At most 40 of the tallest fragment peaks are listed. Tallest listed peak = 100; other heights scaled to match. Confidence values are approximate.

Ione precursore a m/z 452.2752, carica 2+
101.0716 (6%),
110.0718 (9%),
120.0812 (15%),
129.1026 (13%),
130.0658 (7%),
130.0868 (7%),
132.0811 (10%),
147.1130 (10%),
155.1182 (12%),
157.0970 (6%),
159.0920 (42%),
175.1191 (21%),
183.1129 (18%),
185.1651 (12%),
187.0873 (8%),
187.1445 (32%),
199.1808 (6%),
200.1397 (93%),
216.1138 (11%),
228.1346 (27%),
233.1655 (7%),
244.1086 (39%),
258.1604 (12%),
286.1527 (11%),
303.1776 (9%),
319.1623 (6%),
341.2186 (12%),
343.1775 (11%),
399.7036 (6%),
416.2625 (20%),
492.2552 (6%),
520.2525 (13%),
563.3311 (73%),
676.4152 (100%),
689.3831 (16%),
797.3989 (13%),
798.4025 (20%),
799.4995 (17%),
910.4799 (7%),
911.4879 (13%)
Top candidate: NLLFLQR, high, 99%
Formula: C42H70N12O10
Calculated mass: 902.5338 Da
Precursor error: +2.3 ppm
Backbone bonds with an ion: 5 of 6
Protein match: Coiled-coil domain-containing protein 92 (CCDC92, Q53HC0)
Taxon: Homo sapiens
Observed mass: 902.536 Da
Order not fixed by the main ion series: N1-L2
Matched peaks:
101.0716: imm Q
120.0812: imm F
175.1191: y1
200.1397: a2
228.1346: b2
286.1527: y2-NH3
303.1776: y2
341.2186: b3
416.2625: y3
563.3311: y4
676.4152: y5

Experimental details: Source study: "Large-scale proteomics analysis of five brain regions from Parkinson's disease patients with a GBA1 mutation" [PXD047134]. Sample origin: Homo sapiens. The sample: material: brain tissue; clinical group: idiopathic Parkinson's disease. The protease here was trypsin. How were the spectra acquired? On Q Exactive HF, using HCD.